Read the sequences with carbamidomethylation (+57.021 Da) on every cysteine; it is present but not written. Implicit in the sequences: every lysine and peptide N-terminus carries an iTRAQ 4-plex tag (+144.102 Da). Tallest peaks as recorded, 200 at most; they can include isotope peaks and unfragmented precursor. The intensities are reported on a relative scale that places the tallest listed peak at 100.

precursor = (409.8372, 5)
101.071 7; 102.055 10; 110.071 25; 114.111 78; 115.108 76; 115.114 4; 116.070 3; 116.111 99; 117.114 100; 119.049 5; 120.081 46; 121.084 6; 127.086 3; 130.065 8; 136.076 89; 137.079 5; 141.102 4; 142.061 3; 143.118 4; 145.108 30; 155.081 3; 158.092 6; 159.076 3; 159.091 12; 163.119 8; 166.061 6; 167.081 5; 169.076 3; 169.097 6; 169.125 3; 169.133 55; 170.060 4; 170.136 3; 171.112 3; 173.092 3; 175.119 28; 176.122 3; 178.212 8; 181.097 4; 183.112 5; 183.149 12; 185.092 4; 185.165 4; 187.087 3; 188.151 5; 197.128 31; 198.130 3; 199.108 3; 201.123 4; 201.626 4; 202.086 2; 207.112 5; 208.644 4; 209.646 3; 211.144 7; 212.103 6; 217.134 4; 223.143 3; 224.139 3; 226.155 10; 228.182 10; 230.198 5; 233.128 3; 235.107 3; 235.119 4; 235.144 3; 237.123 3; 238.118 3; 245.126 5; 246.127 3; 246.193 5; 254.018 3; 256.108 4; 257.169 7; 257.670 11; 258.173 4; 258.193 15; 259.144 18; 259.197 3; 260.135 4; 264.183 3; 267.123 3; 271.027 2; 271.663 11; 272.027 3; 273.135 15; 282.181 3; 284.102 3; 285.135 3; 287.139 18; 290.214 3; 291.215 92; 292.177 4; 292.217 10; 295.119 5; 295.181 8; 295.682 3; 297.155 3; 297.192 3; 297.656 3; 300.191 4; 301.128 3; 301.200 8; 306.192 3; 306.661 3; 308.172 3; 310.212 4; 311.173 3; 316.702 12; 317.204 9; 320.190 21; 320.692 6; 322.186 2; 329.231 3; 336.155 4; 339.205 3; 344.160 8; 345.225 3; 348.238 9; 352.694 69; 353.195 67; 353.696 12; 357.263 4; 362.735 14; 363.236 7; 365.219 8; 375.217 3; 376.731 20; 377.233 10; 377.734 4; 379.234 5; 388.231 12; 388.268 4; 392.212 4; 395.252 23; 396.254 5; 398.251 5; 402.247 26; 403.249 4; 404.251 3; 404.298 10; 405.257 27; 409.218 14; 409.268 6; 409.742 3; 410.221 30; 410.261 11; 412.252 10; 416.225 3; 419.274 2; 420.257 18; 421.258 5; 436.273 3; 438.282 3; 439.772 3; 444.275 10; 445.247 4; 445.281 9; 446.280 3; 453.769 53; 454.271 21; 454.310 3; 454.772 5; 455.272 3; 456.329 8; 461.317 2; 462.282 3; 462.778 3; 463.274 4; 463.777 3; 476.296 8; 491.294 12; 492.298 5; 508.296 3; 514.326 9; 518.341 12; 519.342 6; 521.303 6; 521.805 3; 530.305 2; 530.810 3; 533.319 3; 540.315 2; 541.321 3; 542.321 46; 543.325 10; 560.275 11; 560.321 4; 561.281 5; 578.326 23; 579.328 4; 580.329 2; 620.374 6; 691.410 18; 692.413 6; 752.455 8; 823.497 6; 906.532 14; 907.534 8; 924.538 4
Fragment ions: 102.055 = imm(E), 110.071 = imm(H), 114.111 = reporter, 115.108 = reporter, 115.114 = reporter, 116.111 = reporter, 117.114 = reporter, 120.081 = imm(F), 121.084 = imm(F) isotope, 136.076 = imm(Y), 137.079 = imm(Y) isotope, 141.102 = internal AP-CO, 145.108 = cleaved tag, 155.081 = internal AT-H2O, 159.076 = internal SA, 169.097 = internal AP, 169.133 = internal PV-CO, 170.136 = internal PV-CO isotope, 173.092 = internal AT, 183.112 = internal IS-H2O, 183.149 = internal PL-CO, 197.128 = internal PV, 198.130 = internal PV isotope, 201.123 = internal IS, 201.626 = y2-H2O++, 207.112 = internal YA-CO, 211.144 = internal PL, 217.134 = internal FP-CO, 230.198 = a1+, 235.107 = internal YA, 245.126 = internal FP, 258.193 = b1+, 259.197 = b1+ isotope, 271.663 = b3++, 282.181 = internal PLA, 285.135 = internal HF, 291.215 = y1+, 292.217 = y1+ isotope, 300.191 = internal VIS, 310.212 = internal PVI, 320.190 = b4++, 320.692 = b4++ isotope, 336.155 = internal ATY, 376.731 = b5++, 377.233 = b5++ isotope, 377.734 = b5++ 2nd isotope, 395.252 = b2+, 396.254 = b2+ isotope, 402.247 = y2-H2O+, 403.249 = y2-H2O+ isotope, 412.252 = b6++, 420.257 = y2+, 421.258 = y2+ isotope, 453.769 = b7-H2O++, 454.271 = b7-H2O++ isotope, 454.772 = b7-H2O++ 2nd isotope, 455.272 = b7-H2O++ 3rd isotope, 462.778 = b7++, 491.294 = y3+, 492.298 = y3+ isotope, 514.326 = a3+, 542.321 = b3+, 543.325 = b3+ isotope, 560.321 = y4-H2O+, 578.326 = y4+, 579.328 = y4+ isotope, 580.329 = y4+ 2nd isotope, 691.410 = y5+, 692.413 = y5+ isotope, 752.455 = b5+, 823.497 = b6+, 906.532 = b7-H2O+, 907.534 = b7-H2O+ isotope, 924.538 = b7+
Peptide call: IHFPLATYAPVISAEK 0.99
Mods: only the fixed ones; Formula: C92[13C]6H153N21[15N]2O24; Theoretical neutral mass: 2044.1601 Da; Intensity explained: 60%; Bonds covered: 12 of 15; Precursor neutral mass: 2044.150 Da; Order not fixed by the main ion series: Y8-V11

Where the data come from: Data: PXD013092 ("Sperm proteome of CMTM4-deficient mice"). Organism: Mus musculus. Sample conditions: material: sperm; itraq mix: Cmtm4 knockout and wild type. Digested with trypsin. MS/MS acquired on Q Exactive.